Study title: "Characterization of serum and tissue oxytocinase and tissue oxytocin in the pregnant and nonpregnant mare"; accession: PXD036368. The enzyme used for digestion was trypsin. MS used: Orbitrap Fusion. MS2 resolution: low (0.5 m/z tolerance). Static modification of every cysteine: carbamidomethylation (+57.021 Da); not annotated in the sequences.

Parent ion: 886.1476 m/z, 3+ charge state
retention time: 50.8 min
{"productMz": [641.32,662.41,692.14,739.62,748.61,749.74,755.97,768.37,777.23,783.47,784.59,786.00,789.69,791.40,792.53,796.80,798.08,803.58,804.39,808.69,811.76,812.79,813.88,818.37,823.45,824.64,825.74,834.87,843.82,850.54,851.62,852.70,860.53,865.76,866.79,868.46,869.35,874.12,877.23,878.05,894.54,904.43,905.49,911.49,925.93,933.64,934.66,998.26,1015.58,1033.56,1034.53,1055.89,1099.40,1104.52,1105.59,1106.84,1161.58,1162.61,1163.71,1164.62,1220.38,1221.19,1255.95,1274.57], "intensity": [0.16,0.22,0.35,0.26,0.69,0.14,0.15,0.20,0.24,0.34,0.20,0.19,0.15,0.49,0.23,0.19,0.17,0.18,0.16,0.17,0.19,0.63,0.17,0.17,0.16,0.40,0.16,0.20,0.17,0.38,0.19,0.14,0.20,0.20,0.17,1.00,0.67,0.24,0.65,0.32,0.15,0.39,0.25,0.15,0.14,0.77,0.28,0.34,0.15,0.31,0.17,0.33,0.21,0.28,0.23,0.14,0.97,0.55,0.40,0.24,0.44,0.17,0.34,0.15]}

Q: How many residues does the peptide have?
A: It contains 24 residues.

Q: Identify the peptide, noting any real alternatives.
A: GELKELIQKELTIGAELEDSEIAK (confident)

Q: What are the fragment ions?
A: 662.41 -> y6; 692.14 -> b12++; 739.62 -> b13-H2O++; 748.61 -> b13++; 777.23 -> b14++; 783.47 -> b7; 784.59 -> b7 isotope; 791.40 -> y7; 792.53 -> y7 isotope; 803.58 -> b15-H2O++; 812.79 -> b15++; 877.23 -> b16++; 894.54 -> b8-NH3; 904.43 -> y8; 905.49 -> y8 isotope; 911.49 -> b8; 933.64 -> b17++; 998.26 -> b18++; 1033.56 -> y9; 1034.53 -> y9 isotope; 1055.89 -> b19++; 1104.52 -> y10; 1105.59 -> y10 isotope; 1161.58 -> y11; 1162.61 -> y11 isotope; 1220.38 -> b22++; 1255.95 -> b23++; 1274.57 -> y12

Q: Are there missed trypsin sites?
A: 2: after K4 and K9.

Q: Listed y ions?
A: y6, y7, y8, y9, y10, y11 and y12.

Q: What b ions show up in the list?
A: b7, b8, b12, b13, b14, b15, b16, b17, b18, b19, b22 and b23.

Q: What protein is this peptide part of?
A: Protein S100-A6 (S100A6, O77691), residues 32 to 55.